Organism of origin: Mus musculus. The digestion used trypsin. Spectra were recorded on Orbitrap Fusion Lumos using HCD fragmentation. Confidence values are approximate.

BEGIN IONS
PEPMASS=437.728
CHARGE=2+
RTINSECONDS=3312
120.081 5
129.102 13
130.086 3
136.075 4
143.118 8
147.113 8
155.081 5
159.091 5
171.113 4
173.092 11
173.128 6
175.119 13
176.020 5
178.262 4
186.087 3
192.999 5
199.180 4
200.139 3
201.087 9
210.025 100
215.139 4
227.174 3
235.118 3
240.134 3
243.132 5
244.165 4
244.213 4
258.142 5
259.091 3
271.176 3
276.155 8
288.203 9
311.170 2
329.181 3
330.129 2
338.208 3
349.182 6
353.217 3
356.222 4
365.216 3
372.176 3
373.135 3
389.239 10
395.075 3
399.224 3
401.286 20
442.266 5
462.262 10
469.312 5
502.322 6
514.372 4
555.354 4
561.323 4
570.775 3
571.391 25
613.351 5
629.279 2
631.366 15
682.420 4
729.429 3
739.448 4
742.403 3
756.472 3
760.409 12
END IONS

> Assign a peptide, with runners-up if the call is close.
1. [Carbamyl]-AEEILEK	85%

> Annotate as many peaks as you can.
147.113 = y1 +K | 276.155 = y2 +E | 389.239 = y3 +L | 502.322 = y4 +I | 631.366 = y5 +E | 760.409 = y6 +E | 373.135 = b3 +[Carbamyl]-AEE | 129.102 = y1-H2O | 130.086 = y1-NH3 | 258.142 = y2-H2O | 613.351 = y5-H2O | 742.403 = y6-H2O